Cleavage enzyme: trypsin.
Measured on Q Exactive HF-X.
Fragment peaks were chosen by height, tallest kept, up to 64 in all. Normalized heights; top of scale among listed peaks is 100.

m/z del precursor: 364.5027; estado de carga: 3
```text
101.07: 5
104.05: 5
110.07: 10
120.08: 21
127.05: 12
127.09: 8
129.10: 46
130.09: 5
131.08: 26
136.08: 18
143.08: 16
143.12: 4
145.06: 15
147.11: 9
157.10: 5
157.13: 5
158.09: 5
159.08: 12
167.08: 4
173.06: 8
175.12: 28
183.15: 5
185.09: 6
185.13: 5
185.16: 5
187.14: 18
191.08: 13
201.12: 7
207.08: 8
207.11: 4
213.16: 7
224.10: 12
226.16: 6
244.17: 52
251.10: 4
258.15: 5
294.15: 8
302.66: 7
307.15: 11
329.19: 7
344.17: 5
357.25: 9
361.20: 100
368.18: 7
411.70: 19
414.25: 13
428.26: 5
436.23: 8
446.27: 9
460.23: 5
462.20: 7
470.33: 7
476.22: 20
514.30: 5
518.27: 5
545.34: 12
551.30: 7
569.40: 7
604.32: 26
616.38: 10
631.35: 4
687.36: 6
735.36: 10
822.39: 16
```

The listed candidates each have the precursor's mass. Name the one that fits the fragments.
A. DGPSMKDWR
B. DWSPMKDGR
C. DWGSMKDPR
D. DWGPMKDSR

The answer is A, DGPSMKDWR. b and y ions matched in the spectrum: 11 for A, 1 for B, 1 for C and 1 for D.

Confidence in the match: 0.99
Matched peaks:
ion	m/z
imm. M	104.05
a2	145.06
y1-NH3	158.09
b2	173.06
y1	175.12
y4-NH3++	294.15
y4++	302.66
y7+++	307.15
y2-NH3	344.17
y2	361.20
y5++	368.18
y6++	411.70
y7++	460.23
SMKD internal	462.20
y3	476.22
y4	604.32
y5	735.36
y6	822.39